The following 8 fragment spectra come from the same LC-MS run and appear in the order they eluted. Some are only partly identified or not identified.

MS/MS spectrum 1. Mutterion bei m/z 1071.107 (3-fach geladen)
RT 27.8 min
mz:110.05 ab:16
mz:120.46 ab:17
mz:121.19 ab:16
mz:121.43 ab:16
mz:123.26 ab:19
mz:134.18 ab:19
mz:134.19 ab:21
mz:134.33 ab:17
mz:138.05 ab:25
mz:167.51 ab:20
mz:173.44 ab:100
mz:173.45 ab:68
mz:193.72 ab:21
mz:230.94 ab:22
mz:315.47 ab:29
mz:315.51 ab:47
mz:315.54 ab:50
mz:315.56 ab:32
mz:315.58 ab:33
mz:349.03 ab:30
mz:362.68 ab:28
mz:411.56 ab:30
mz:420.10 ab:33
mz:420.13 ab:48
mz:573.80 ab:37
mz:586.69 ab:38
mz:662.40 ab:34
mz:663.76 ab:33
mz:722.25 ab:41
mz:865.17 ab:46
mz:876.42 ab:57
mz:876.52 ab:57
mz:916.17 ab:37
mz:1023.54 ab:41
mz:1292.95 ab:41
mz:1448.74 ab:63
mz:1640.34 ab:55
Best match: no peptide assigned
Observed mass: 3210.299 Da

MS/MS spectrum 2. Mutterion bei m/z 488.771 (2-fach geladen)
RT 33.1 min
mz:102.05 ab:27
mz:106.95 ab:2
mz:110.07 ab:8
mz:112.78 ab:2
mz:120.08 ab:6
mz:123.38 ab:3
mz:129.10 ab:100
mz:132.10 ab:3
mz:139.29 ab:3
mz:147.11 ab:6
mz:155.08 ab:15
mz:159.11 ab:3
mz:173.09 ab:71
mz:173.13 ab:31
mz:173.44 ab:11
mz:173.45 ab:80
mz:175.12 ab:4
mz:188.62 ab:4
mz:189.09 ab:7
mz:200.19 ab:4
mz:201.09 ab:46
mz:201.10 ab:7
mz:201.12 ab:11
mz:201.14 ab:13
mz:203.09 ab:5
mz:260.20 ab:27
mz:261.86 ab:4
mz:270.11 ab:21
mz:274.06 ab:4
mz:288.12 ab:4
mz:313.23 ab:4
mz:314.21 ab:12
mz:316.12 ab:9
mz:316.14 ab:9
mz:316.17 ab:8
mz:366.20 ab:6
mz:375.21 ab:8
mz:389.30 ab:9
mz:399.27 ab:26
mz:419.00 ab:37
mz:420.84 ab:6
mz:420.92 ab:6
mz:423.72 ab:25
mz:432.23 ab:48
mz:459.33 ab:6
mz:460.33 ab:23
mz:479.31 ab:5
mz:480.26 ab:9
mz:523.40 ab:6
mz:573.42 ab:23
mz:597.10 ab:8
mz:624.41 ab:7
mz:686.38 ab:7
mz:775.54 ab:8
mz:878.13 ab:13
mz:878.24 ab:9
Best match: unidentified
Observed mass: 975.527 Da

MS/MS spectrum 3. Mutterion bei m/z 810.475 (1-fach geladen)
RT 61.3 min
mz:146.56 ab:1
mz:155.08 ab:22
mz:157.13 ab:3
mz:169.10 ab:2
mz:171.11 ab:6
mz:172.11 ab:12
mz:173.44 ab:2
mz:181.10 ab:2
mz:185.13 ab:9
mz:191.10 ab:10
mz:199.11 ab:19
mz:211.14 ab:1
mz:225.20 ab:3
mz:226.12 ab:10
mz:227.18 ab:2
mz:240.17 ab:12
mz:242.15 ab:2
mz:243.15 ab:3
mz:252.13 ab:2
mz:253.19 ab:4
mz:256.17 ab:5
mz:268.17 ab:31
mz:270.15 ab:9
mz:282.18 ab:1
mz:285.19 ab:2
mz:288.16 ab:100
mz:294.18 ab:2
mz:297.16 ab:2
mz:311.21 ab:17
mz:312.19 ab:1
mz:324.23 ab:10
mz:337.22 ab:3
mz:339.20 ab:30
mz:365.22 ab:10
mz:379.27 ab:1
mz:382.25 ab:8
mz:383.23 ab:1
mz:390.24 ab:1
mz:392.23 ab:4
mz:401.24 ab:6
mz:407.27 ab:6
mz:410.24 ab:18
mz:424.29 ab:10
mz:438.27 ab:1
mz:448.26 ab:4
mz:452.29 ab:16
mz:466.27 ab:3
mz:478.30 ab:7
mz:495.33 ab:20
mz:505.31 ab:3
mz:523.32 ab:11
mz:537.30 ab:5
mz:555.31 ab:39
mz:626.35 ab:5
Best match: ALAPGLPTA (0.95)
Calculated monoisotopic mass: 809.4647 Da
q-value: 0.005
Protein: Neudesin (NENF, Q9UMX5)
Observed mass: 809.468 Da
Matched peaks:
155.08 → internal PG
157.13 → a2
169.10 → internal AP
171.11 → internal GL
181.10 → internal PT-H2O
185.13 → b2
191.10 → y2
199.11 → internal PT
211.14 → internal LP
226.12 → internal APG
256.17 → b3
268.17 → internal PGL
270.15 → y3-H2O
282.18 → internal LAP
288.16 → y3
294.18 → internal LPT-H2O
312.19 → internal LPT
339.20 → internal LAPG
365.22 → internal PGLP
382.25 → a5
383.23 → y4-H2O
392.23 → b5-H2O
401.24 → y4
410.24 → b5
466.27 → internal PGLPT
495.33 → a6
505.31 → b6-H2O
523.32 → b6
537.30 → y6-H2O
555.31 → y6
626.35 → y7

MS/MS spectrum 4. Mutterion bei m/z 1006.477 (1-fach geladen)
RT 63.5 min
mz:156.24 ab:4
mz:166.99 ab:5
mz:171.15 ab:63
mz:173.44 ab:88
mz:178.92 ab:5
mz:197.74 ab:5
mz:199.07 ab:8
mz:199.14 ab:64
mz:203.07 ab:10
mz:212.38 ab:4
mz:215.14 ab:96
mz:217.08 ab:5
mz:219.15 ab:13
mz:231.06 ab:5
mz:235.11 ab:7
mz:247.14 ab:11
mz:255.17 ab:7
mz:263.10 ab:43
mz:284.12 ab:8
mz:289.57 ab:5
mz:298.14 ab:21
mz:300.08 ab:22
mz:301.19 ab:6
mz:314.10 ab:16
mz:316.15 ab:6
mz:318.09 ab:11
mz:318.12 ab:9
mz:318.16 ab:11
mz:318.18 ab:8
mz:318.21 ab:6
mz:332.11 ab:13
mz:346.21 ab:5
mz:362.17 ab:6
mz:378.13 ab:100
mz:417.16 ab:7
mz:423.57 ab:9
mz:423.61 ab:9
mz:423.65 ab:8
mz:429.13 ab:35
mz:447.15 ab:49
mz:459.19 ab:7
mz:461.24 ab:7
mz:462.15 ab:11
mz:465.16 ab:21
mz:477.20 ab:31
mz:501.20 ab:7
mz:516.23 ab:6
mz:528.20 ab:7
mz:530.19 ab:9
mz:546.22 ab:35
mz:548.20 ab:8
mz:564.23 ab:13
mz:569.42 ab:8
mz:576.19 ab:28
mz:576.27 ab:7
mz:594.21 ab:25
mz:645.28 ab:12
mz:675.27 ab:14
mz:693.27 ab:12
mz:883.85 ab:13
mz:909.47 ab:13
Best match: VVFDDSEPV (0.90)
Calculated monoisotopic mass: 1005.4655 Da
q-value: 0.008
Observed mass: 1005.470 Da
Matched peaks:
171.15 → a2
199.14 → b2
215.14 → y2
300.08 → internal DDS-H2O
314.10 → internal DSE-H2O
318.09 → internal DDS
332.11 → internal DSE
346.21 → b3
362.17 → internal VFD
378.13 → internal FDD
461.24 → b4
465.16 → internal FDDS
477.20 → internal VFDD
576.27 → b5
645.28 → b6-H2O

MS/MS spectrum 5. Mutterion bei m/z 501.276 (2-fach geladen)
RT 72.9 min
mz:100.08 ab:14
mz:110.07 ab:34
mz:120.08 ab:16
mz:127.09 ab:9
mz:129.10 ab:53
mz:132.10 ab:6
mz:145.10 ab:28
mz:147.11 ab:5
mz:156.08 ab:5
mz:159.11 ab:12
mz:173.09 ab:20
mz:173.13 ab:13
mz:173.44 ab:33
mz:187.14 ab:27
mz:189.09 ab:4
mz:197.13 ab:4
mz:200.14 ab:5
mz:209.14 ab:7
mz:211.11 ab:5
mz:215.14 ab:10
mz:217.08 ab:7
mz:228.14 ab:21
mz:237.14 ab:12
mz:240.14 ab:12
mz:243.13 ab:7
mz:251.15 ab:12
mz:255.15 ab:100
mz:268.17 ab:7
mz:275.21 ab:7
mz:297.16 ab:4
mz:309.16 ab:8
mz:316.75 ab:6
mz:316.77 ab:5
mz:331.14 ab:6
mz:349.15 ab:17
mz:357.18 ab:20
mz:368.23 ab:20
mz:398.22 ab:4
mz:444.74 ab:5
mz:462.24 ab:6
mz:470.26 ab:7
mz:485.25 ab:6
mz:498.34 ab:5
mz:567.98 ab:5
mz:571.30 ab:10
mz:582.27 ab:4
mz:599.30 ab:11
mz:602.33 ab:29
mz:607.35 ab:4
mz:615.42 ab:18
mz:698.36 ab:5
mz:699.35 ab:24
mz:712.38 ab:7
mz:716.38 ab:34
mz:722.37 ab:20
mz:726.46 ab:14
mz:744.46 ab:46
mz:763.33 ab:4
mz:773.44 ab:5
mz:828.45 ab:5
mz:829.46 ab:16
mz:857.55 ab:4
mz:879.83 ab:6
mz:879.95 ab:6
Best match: ATLNSFIHV (0.95)
Calculated monoisotopic mass: 1000.5342 Da
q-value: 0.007
Protein: Very long chain fatty acid elongase 5 (ELOVL5, Q9NYP7)
Observed mass: 1000.537 Da
Matched peaks:
100.08 → y1-H2O
110.07 → H immonium
120.08 → F immonium
145.10 → a2
173.09 → b2
237.14 → y2-H2O
255.15 → y2
268.17 → b3-H2O
331.14 → internal NSF-H2O
349.15 → internal NSF
368.23 → y3
398.22 → internal FIH
462.24 → internal LNSF
485.25 → internal SFIH
602.33 → y5
698.36 → y6-H2O
699.35 → y6-NH3
716.38 → y6
829.46 → y7

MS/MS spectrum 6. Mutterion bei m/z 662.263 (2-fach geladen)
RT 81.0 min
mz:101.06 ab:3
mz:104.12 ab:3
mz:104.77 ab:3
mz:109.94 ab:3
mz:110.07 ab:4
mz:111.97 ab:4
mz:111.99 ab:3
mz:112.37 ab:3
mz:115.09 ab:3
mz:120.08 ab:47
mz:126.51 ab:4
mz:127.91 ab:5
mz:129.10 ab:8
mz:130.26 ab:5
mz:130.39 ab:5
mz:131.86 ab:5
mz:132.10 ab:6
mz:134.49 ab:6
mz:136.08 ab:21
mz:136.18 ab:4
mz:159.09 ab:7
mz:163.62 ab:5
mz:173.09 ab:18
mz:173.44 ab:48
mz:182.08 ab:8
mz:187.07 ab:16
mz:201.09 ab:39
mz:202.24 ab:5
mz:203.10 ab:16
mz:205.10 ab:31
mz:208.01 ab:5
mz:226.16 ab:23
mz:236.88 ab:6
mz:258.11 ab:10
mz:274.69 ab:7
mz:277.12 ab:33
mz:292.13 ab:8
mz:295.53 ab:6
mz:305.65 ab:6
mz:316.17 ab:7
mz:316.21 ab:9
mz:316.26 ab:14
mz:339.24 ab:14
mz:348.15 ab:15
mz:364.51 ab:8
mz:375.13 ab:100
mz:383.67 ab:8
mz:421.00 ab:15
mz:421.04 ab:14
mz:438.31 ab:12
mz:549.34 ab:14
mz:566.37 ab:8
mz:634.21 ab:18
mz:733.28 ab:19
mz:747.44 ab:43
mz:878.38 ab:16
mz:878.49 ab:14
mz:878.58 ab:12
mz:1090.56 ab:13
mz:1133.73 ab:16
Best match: unassigned
Observed mass: 1322.511 Da

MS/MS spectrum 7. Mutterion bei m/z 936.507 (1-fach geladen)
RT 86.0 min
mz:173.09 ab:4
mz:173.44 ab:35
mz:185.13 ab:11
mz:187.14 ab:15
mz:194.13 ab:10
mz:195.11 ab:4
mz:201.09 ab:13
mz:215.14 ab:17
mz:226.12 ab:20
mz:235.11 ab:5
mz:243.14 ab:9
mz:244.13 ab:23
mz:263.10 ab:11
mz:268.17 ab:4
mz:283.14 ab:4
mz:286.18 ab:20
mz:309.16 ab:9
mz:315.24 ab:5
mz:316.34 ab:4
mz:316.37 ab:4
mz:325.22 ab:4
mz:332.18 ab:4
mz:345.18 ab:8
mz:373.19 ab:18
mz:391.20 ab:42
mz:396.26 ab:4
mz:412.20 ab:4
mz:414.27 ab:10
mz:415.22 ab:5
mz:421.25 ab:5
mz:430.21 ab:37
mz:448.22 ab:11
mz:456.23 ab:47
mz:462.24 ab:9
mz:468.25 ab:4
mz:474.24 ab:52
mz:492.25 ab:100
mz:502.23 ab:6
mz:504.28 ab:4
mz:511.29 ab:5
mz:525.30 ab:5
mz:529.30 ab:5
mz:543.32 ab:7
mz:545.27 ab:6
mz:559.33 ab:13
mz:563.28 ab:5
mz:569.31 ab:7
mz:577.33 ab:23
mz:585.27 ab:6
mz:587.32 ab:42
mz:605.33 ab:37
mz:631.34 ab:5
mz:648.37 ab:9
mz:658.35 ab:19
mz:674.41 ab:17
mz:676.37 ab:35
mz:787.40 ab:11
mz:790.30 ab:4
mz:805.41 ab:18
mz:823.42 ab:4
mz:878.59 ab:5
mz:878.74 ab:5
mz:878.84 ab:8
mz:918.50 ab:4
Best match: FDKTLAEL (0.95)
Calculated monoisotopic mass: 935.4964 Da
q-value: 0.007
Protein: Activating transcription factor 7-interacting protein 1 (ATF7IP, Q6VMQ6)
Observed mass: 935.500 Da
Matched peaks:
173.09 → internal AE-CO
185.13 → internal LA
187.14 → internal TL-CO
201.09 → internal AE
215.14 → internal TL
235.11 → a2
243.14 → y2-H2O
244.13 → internal DK
263.10 → b2
268.17 → internal TLA-H2O
286.18 → internal TLA
332.18 → y3
345.18 → internal DKT
391.20 → b3
414.27 → internal KTLA
415.22 → internal TLAE
474.24 → b4-H2O
492.25 → b4
577.33 → a5
587.32 → b5-H2O
605.33 → b5
648.37 → a6
658.35 → b6-H2O
674.41 → y6
676.37 → b6
787.40 → b7-H2O
805.41 → b7
918.50 → precursor-H2O

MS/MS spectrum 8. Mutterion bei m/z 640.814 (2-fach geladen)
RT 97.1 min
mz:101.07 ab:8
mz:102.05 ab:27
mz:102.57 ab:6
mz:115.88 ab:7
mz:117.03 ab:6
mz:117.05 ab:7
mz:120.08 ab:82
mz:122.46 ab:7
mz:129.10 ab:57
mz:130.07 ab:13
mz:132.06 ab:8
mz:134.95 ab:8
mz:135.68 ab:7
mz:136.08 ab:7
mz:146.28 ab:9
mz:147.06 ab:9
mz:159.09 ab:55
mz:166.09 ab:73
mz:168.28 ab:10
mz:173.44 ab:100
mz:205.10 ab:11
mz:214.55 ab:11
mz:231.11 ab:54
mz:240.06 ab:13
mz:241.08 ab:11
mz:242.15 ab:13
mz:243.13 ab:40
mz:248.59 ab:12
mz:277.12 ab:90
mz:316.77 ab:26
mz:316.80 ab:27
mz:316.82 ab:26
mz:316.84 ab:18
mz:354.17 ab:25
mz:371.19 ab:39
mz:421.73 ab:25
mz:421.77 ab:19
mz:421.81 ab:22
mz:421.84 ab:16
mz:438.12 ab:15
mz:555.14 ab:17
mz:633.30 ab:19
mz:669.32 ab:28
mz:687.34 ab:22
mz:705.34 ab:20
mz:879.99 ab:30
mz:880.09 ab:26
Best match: unknown
Observed mass: 1279.613 Da

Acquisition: The sample was prepared from Homo sapiens. The peptides were measured without protease digestion. The instrument in this experiment was Orbitrap Fusion.